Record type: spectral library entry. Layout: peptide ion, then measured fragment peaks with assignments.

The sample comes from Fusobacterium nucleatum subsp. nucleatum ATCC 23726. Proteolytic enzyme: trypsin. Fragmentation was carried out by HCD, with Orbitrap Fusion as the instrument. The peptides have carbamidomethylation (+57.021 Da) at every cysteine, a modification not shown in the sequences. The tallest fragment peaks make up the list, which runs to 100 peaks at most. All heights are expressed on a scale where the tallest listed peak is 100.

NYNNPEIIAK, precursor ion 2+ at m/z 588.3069
129.102 ... 15 [y1-H2O]
130.086 ... 6 [y1-NH3]
136.076 ... 19 [immonium Y]
143.118 ... 10
146.060 ... 5
147.113 ... 18 [y1]
149.170 ... 2
149.176 ... 2
157.134 ... 4
171.113 ... 26
171.149 ... 1
173.453 ... 3
184.072 ... 1
185.129 ... 5
188.071 ... 2
191.082 ... 3
197.129 ... 7
198.124 ... 1
199.108 ... 2
200.140 ... 2 [y2-H2O]
201.124 ... 5 [y2-NH3]
212.067 ... 2
212.103 ... 3
216.135 ... 11
217.118 ... 1
218.150 ... 8 [y2]
227.103 ... 10
229.094 ... 3
233.093 ... 9
234.145 ... 57
239.176 ... 1
240.135 ... 1
242.150 ... 100
250.119 ... 29 [a2]
258.145 ... 4
259.093 ... 2
260.103 ... 2 [b2-H2O]
260.198 ... 3
261.088 ... 4 [b2-NH3]
272.161 ... 7
278.114 ... 9 [b2]
284.124 ... 1
284.161 ... 4
310.213 ... 4
311.172 ... 6
312.120 ... 4
312.193 ... 1
326.208 ... 1
327.240 ... 11
329.183 ... 14
329.219 ... 3
330.109 ... 1
330.130 ... 7
331.235 ... 11 [y3]
335.711 ... 1 [y6++]
340.187 ... 14 [int. PEI]
341.146 ... 3 [int. NPE]
347.230 ... 32
355.235 ... 11
357.121 ... 1
358.104 ... 2
369.250 ... 1
375.131 ... 2 [b3-NH3]
375.706 ... 3
392.157 ... 3 [b3]
397.246 ... 4
400.257 ... 3
402.141 ... 1
411.224 ... 1
414.272 ... 6
418.267 ... 30
421.135 ... 1
424.257 ... 2
425.277 ... 2
437.204 ... 1
438.163 ... 4
442.267 ... 8
444.319 ... 4 [y4]
453.272 ... 4 [int. PEII]
454.230 ... 4 [int. NPEI]
455.190 ... 4 [int. NNPE]
460.279 ... 1
496.314 ... 1
524.310 ... 2 [int. PEIIA]
531.351 ... 2
551.247 ... 2
553.336 ... 3
567.313 ... 1
568.274 ... 3
570.362 ... 6
571.309 ... 4
628.237 ... 3
664.333 ... 1
670.415 ... 15 [y6]
681.358 ... 1
741.322 ... 1
784.458 ... 4 [y7]
881.474 ... 1 [y8-NH3]
898.500 ... 6 [y8]
1071.549 ... 3
Chance of being right: 0.99

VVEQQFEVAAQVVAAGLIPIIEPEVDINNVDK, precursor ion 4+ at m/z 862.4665
169.134 ... 17
171.113 ... 11
171.149 ... 26 [a2]
173.453 ... 42
183.149 ... 57
197.129 ... 44
199.108 ... 17
199.144 ... 20 [b2]
199.181 ... 11
200.103 ... 37 [int. AAG]
211.144 ... 84
215.139 ... 10
227.103 ... 24
227.175 ... 10
228.134 ... 16
229.118 ... 13
242.150 ... 24 [int. VAA]
243.134 ... 15
244.166 ... 10
262.140 ... 14 [y2]
271.140 ... 17 [int. AAQ]
284.197 ... 10 [int. GLI]
285.192 ... 18
296.197 ... 34
299.172 ... 13 [int. AQV]
310.213 ... 18
313.188 ... 33 [int. AAGL]
317.219 ... 15
324.229 ... 38 [int. LIP]
326.171 ... 12 [int. PEV]
370.210 ... 12 [int. VAAQ]
381.286 ... 11
384.262 ... 10
409.282 ... 15
412.256 ... 28
425.277 ... 16
426.273 ... 15
428.214 ... 11
436.216 ... 12
441.198 ... 24 [int. PEVD]
453.272 ... 44 [int. PIIE]
456.247 ... 11 [b4]
475.252 ... 21 [y4]
480.246 ... 27
515.765 ... 52
517.337 ... 12
525.341 ... 10
535.285 ... 11
551.284 ... 49
571.789 ... 27 [y10++]
572.286 ... 32 [y10++ isotope]
584.304 ... 15 [b5]
589.295 ... 27 [y5]
590.283 ... 18
603.310 ... 11
615.313 ... 18
615.813 ... 21
634.328 ... 19
660.333 ... 42
661.327 ... 12
664.848 ... 44
698.852 ... 17
702.378 ... 26 [y6]
703.372 ... 12
705.387 ... 19
714.379 ... 20
731.371 ... 49 [b6]
762.412 ... 40
798.420 ... 19
817.407 ... 27 [y7]
818.399 ... 20
830.436 ... 26
860.416 ... 57 [b7]
868.457 ... 15
875.492 ... 12
881.440 ... 10
916.475 ... 35 [y8]
931.457 ... 10
943.522 ... 18
959.482 ... 45 [b8]
959.578 ... 15
990.443 ... 11
1002.491 ... 11
1030.522 ... 49 [b9]
1082.591 ... 11
1101.558 ... 16 [b10]
1125.548 ... 11 [y10-NH3]
1142.569 ... 100 [y10]
1216.712 ... 25
1229.619 ... 24 [b11]
1271.612 ... 14 [y11]
1272.606 ... 26
1317.763 ... 43
1328.685 ... 12 [b12]
1384.696 ... 15 [y12]
1385.697 ... 27
1430.846 ... 23
1529.914 ... 10
1594.835 ... 27 [y14]
1595.830 ... 49 [y14 isotope]
Chance of being right: 0.99

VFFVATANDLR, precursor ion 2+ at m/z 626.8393
120.081 ... 90 [immonium F]
129.102 ... 13
130.086 ... 6
133.043 ... 3
136.076 ... 7
143.118 ... 3 [int. VA-CO]
147.113 ... 8
149.170 ... 3
149.180 ... 2
157.109 ... 2 [y1-H2O]
157.134 ... 2
158.093 ... 4 [y1-NH3]
169.097 ... 2
169.134 ... 3
171.113 ... 9 [int. VA]
173.092 ... 3 [int. AT]
173.455 ... 2
175.119 ... 21 [y1]
181.097 ... 2
197.129 ... 5
201.124 ... 3 [int. DL-CO]
207.113 ... 2
213.088 ... 2
215.085 ... 2
219.150 ... 100 [a2]
221.129 ... 3
226.119 ... 4
229.119 ... 2 [int. DL]
232.112 ... 7
234.146 ... 2
235.109 ... 2
242.151 ... 3
247.145 ... 83 [b2]
254.151 ... 2
262.119 ... 2
263.104 ... 2
267.150 ... 13 [int. FF-CO]
271.177 ... 5 [y2-NH3]
273.161 ... 3
278.154 ... 5
288.204 ... 88 [y2]
295.145 ... 13 [int. FF]
301.115 ... 3 [int. AND]
318.182 ... 7 [int. FVA]
321.197 ... 2
349.192 ... 8
386.205 ... 3 [y3-NH3]
394.214 ... 22 [b3]
398.713 ... 2
399.211 ... 2
401.219 ... 2
402.163 ... 2 [int. TAND]
403.231 ... 20 [y3]
412.209 ... 4
412.710 ... 4
430.279 ... 2
474.276 ... 5
485.743 ... 2
486.243 ... 3
500.248 ... 3 [y4-NH3]
501.316 ... 6
511.769 ... 2
517.275 ... 4 [y4]
518.259 ... 8
555.309 ... 2
572.270 ... 2
588.312 ... 9 [y5]
589.300 ... 5
614.400 ... 2
616.299 ... 3
616.801 ... 6
617.301 ... 8
629.411 ... 3
647.349 ... 2
658.355 ... 4
659.358 ... 4
665.828 ... 3
686.350 ... 8
689.360 ... 26 [y6]
690.352 ... 10
742.387 ... 5 [y7-H2O]
743.376 ... 6 [y7-NH3]
760.398 ... 59 [y7]
761.389 ... 29
778.394 ... 4
823.411 ... 2
824.414 ... 3
841.454 ... 3 [y8-H2O]
842.443 ... 3 [y8-NH3]
849.430 ... 3
859.466 ... 28 [y8]
860.458 ... 16
863.432 ... 2
962.507 ... 2
988.523 ... 2 [y9-H2O]
989.512 ... 3 [y9-NH3]
1006.534 ... 29 [y9]
1019.538 ... 2
1153.603 ... 2 [y10]
1199.632 ... 2
Chance of being right: 0.99

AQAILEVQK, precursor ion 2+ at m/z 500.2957
101.071 ... 10 [immonium Q]
102.055 ... 9 [immonium E]
129.066 ... 4
129.102 ... 18 [y1-H2O]
130.086 ... 8 [y1-NH3]
132.077 ... 4
145.097 ... 18
147.113 ... 20 [y1]
155.082 ... 9
157.134 ... 13
166.050 ... 29
172.108 ... 10 [a2]
173.092 ... 9
173.451 ... 9
175.119 ... 6
183.077 ... 63 [b2-NH3]
183.113 ... 4
185.129 ... 22
197.129 ... 6
199.181 ... 28
200.103 ... 100 [b2]
200.140 ... 4
201.087 ... 4
201.124 ... 3
211.108 ... 9
215.139 ... 74
226.083 ... 3
226.119 ... 5
227.176 ... 14
228.135 ... 24
229.093 ... 12
229.119 ... 4
239.151 ... 7
240.135 ... 8
242.150 ... 5
243.110 ... 6
243.134 ... 68
254.114 ... 6 [b3-NH3]
257.161 ... 24 [y2-H2O]
258.145 ... 43 [y2-NH3]
260.197 ... 6
261.156 ... 4
262.151 ... 5
268.166 ... 4
271.141 ... 37 [b3]
272.161 ... 4
275.172 ... 35 [y2]
296.161 ... 6
298.213 ... 19 [int. AIL]
313.188 ... 4 [int. QAI]
314.172 ... 8
325.151 ... 4
332.194 ... 6
339.167 ... 5 [int. EVQ-H2O]
339.204 ... 10
342.178 ... 15
342.203 ... 15 [int. LEV]
356.219 ... 14 [int. ILE]
357.178 ... 5 [int. EVQ]
357.216 ... 8 [y3-NH3]
374.241 ... 56 [y3]
375.237 ... 13
381.250 ... 4
383.194 ... 4
399.261 ... 7
409.246 ... 8
413.241 ... 8
427.256 ... 34 [int. AILE]
454.231 ... 4
455.772 ... 9 [y8-H2O++]
468.246 ... 3
470.263 ... 4 [int. LEVQ]
471.257 ... 13
474.305 ... 24
483.221 ... 5
485.273 ... 9 [y4-H2O]
488.284 ... 29
498.330 ... 4
503.284 ... 26 [y4]
526.325 ... 7
537.304 ... 4
538.289 ... 7
573.337 ... 4
587.389 ... 21
601.368 ... 15
613.332 ... 6
616.368 ... 39 [y5]
672.406 ... 9
698.422 ... 4
715.448 ... 10
729.452 ... 18 [y6]
742.409 ... 4
759.438 ... 45
773.418 ... 10
800.490 ... 37 [y7]
812.466 ... 5
829.491 ... 16
870.470 ... 5
888.480 ... 8
911.518 ... 8 [y8-NH3]
Chance of being right: 0.99

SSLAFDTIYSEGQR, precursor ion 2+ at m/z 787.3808
136.076 ... 26 [immonium Y]
143.118 ... 7
147.077 ... 6 [a2]
147.113 ... 19
149.160 ... 10
149.168 ... 15
149.178 ... 15
149.187 ... 9
157.061 ... 7 [b2-H2O]
157.134 ... 14 [int. LA-CO]
158.093 ... 12 [y1-NH3]
169.134 ... 10
171.113 ... 9
173.129 ... 13 [int. SL-CO]
173.449 ... 7
175.072 ... 15 [b2]
175.119 ... 59 [y1]
183.113 ... 7 [int. SL-H2O]
183.150 ... 9
185.129 ... 16 [int. LA]
185.165 ... 7
186.124 ... 6
187.145 ... 11 [int. TI-CO]
191.119 ... 11 [int. AF-CO]
197.129 ... 15 [int. TI-H2O]
199.181 ... 6
200.140 ... 12
201.124 ... 18 [int. SL]
205.098 ... 7
213.160 ... 7
215.139 ... 13 [int. TI]
217.082 ... 14 [int. DT]
219.113 ... 9 [int. AF]
228.135 ... 11
229.119 ... 6
234.145 ... 7
235.108 ... 7 [int. FD-CO]
242.151 ... 14
246.182 ... 7
249.124 ... 6
251.122 ... 6
254.151 ... 16 [int. SLA-H2O]
256.094 ... 7
263.103 ... 7 [int. FD]
270.146 ... 99 [b3-H2O]
272.161 ... 14 [int. SLA]
277.119 ... 10
279.117 ... 9
284.161 ... 6
287.175 ... 6
288.156 ... 41 [b3]
289.134 ... 10
291.117 ... 7
312.157 ... 9
314.172 ... 8
323.173 ... 7
331.199 ... 8 [a4]
334.141 ... 6 [int. AFD]
336.138 ... 20
341.183 ... 13 [b4-H2O]
343.172 ... 6 [y3-NH3]
346.141 ... 6 [int. FDT-H2O]
359.193 ... 29 [b4]
360.200 ... 43 [y3]
364.151 ... 9 [int. FDT]
390.207 ... 7
397.209 ... 6
417.178 ... 6
436.202 ... 17
468.253 ... 6
483.209 ... 7
485.284 ... 19
489.244 ... 10 [y4]
559.252 ... 6 [y5-NH3]
576.276 ... 37 [y5]
671.365 ... 10
675.381 ... 6
722.319 ... 7 [y6-NH3]
739.340 ... 94 [y6]
746.417 ... 14
771.334 ... 9
799.423 ... 9
811.375 ... 7
832.431 ... 7
852.424 ... 48 [y7]
875.461 ... 23
953.471 ... 82 [y8]
963.473 ... 11
969.529 ... 15
974.528 ... 31
1021.508 ... 7
1038.551 ... 12
1050.487 ... 14 [y9-H2O]
1062.539 ... 6
1068.498 ... 93 [y9]
1087.617 ... 6
1144.635 ... 11
1197.555 ... 8 [y10-H2O]
1215.567 ... 100 [y10]
1286.605 ... 48 [y11]
Chance of being right: 0.99